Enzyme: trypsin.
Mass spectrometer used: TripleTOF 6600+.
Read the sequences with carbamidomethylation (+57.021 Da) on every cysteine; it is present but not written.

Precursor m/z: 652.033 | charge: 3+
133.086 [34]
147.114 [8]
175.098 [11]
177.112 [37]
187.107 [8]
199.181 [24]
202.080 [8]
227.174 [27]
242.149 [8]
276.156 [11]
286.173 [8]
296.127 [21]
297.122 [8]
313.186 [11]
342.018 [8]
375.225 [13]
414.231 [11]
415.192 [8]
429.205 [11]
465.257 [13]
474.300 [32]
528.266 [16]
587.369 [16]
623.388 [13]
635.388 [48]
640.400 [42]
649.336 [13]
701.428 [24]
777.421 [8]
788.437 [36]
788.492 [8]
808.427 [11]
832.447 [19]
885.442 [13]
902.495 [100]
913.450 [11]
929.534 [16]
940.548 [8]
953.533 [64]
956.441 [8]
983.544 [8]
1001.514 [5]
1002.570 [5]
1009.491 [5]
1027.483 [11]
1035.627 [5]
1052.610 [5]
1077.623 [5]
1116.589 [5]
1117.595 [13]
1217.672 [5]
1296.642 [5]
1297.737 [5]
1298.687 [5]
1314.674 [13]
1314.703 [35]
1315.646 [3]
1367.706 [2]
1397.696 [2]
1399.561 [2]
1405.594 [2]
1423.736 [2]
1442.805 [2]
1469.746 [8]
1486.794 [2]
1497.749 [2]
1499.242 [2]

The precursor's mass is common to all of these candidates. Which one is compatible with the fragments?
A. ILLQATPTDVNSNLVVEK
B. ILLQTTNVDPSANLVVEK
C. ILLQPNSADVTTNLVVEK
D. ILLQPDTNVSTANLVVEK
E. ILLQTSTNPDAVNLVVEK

Result: A, ILLQATPTDVNSNLVVEK. In terms of matched b and y ions, the counts are 16 for A, 9 for B, 11 for C, 9 for D and 10 for E.

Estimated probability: 0.99
Assignments: 902.495 y8, 953.533 b9, 640.400 b6, 788.437 y7, 1314.703 y12, 474.300 y4, 227.174 b2, 199.181 a2, 701.428 y6, 587.369 y5, 623.388 b6-NH3, 375.225 y3, 649.336 y12-NH3 2+, 276.156 y2, 313.186 internal LQA, 147.114 y1, 242.149 internal LQ, 415.192 internal VNSN, 983.544 y9-H2O, 1469.746 y14-NH3, 1052.610 b10, 1116.589 y10, 1367.706 b13, 1486.794 y14